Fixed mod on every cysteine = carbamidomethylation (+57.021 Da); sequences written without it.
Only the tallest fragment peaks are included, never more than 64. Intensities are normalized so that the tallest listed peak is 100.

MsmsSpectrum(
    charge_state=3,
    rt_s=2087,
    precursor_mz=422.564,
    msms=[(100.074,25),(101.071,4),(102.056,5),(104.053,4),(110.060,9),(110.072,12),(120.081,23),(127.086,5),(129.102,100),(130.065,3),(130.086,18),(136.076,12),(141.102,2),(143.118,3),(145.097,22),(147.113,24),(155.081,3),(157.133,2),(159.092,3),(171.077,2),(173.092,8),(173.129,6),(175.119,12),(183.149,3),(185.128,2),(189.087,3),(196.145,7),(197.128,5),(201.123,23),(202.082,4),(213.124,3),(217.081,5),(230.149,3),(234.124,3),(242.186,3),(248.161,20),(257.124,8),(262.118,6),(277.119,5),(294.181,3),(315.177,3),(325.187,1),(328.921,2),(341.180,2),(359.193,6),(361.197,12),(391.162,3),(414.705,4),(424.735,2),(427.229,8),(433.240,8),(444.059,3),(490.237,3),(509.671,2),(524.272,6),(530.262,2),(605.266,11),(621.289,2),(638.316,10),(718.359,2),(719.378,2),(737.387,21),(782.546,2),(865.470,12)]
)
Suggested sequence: ATDIKVNFETK
Certainty: secure
Modifications: none
Molecular formula: C56H92N14O19
Theoretical neutral mass: 1264.6663 Da
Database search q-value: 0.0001
Source protein: Beta sliding clamp (dnaN, A0A0B7GV75)
Position in protein: 46-56
Order taken from the database: A1-T2, D3-I4, F8-E9
Interpreted peaks: 147.113 -> y1, 248.161 -> y2, 524.272 -> y4, 638.316 -> y5, 737.387 -> y6, 433.240 -> y7²⁺, 173.092 -> b2, 129.102 -> y1-H2O, 130.086 -> y1-NH3, 230.149 -> y2-H2O, 359.193 -> y3-H2O, 621.289 -> y5-NH3, 719.378 -> y6-H2O, 155.081 -> b2-H2O, 145.097 -> a2, 391.162 -> internal NFE, 102.056 -> immonium E, 120.081 -> immonium F

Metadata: Enzyme used for proteolysis: trypsin. Acquired on Q Exactive.